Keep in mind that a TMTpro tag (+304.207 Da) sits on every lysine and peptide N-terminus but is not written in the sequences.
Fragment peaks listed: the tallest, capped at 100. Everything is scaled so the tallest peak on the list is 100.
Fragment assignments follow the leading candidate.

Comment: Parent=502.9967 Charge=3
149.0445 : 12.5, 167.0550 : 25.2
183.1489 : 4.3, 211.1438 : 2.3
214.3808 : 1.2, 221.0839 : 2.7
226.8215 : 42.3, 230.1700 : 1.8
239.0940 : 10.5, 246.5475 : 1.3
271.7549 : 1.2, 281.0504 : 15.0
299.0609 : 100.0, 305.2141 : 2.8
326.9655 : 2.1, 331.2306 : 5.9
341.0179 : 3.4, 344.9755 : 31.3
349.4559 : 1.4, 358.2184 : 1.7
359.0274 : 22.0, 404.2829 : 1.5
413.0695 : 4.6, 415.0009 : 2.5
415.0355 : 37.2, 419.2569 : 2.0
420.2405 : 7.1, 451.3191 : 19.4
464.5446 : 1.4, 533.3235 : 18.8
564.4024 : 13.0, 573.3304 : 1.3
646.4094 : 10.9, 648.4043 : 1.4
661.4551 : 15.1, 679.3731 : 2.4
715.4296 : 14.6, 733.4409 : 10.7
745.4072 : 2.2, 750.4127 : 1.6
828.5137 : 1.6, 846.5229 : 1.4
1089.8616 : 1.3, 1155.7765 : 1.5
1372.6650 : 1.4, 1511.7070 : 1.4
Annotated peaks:
intact tag	305.2141
y3^2	331.2306
b1	420.2405
y1	451.3191
b2	533.3235
y2	564.4024
b3	646.4094
y3	661.4551
b4-18	715.4296
b4	733.4409
b5-18	828.5137
b5	846.5229
Peptide call: DLISLPLK [near certain]
Formula: C58[13C]14H125N11[15N]4O18; Calculated mass: 1505.9678 Da; Mass error: +0.3 ppm; Source protein: Uncharacterized protein (Bd2072, Q6MLE0); Residues: 370-377; Order not fixed by the main ion series: none

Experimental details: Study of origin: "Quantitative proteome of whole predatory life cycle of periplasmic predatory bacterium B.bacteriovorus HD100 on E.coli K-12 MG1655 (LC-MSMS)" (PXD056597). Source organism: Bdellovibrio bacteriovorus HD100. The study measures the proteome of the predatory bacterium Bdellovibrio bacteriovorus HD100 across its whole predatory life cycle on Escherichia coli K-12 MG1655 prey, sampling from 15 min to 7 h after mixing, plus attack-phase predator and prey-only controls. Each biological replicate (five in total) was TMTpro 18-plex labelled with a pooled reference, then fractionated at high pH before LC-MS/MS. The sample: strain: HD100 and K-12 MG1655; material: cell pellet; genotype: wild type; medium: Ca/HEPES buffer. Protein cleavage by trypsin. The mass spectrometer was Orbitrap Fusion Lumos.